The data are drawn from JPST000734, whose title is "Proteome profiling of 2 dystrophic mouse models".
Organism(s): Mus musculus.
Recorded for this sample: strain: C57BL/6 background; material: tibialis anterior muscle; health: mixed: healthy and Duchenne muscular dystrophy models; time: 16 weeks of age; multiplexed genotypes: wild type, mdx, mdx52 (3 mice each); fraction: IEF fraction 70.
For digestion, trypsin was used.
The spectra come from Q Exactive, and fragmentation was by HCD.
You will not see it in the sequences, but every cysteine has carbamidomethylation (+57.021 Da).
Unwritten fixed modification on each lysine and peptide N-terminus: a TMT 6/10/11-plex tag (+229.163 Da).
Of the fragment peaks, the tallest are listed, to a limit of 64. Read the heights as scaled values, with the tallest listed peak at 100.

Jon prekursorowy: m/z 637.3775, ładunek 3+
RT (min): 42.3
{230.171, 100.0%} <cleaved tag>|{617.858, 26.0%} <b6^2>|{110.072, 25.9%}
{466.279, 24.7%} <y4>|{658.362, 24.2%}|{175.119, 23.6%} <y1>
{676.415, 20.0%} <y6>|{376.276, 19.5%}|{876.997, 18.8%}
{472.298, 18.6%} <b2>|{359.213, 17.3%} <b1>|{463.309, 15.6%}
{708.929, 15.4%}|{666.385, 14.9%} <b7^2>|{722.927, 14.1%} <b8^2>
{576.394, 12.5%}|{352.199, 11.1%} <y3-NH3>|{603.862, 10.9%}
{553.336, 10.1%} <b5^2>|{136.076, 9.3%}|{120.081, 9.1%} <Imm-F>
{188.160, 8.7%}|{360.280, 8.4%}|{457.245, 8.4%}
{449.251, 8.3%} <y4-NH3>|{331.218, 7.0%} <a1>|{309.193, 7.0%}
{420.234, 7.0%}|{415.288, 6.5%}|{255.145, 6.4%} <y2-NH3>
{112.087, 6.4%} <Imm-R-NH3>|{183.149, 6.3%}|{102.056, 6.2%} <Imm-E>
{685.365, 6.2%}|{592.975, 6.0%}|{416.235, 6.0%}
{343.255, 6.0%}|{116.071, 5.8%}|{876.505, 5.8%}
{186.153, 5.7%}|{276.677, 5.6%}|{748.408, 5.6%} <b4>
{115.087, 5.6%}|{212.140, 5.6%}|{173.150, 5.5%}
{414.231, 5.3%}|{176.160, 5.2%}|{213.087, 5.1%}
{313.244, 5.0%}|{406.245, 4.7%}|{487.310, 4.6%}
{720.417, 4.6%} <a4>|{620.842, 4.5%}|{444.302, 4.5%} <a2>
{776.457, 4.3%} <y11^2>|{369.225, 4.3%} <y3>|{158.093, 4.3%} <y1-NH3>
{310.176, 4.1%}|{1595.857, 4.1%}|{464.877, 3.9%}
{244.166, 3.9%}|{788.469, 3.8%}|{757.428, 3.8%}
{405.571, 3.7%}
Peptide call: ELFEKEPLPPPR
How sure: near certain
Mods: only the fixed ones | Calculated monoisotopic mass: 1909.1079 Da | Precursor error: +1.5 ppm | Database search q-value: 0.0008 | Order not fixed by the main ion series: F3-E4